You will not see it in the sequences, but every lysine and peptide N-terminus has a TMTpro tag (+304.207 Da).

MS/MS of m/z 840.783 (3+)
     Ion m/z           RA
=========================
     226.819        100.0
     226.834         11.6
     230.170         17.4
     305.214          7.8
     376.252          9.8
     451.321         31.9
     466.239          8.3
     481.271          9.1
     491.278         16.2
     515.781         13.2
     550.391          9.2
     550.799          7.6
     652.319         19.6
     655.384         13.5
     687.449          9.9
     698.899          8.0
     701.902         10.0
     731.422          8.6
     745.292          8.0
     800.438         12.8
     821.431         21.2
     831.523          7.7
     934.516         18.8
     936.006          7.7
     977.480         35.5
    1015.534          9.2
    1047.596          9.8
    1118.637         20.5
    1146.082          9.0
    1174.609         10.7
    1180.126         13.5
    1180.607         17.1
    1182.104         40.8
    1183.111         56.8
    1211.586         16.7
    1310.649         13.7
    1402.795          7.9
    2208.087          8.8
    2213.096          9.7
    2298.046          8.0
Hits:
1. ADETGKVSFPVEWGAYR | secure, 99%
Chemical formula: C103[13C]14H176N24[15N]4O33 | Theoretical neutral mass: 2519.3306 Da | Share of listed intensity explained: 23% | Bonds covered: 8 of 16 | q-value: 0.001 | Residues the ladder does not order: E3-K6, P10-E12, G14-R17
Ion assignments:
mz,ion
977.480,y8
652.319,y5
1211.586,y10
491.278,b2
1310.649,y11
655.384,b7^2+
376.252,b1
1015.534,y15^2+
466.239,y4
698.899,b8^2+
305.214,whole tag
Likely also present: AQTTDIIAPTAGIEFHVK [z=3] - y1 451.321, y2 550.391, y3 687.449, b5 821.431, b6 934.516, b7 1047.596, b8 1118.637, y10 1402.795

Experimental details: Protein digestion was performed with trypsin. Spectra were acquired on Orbitrap Fusion Lumos.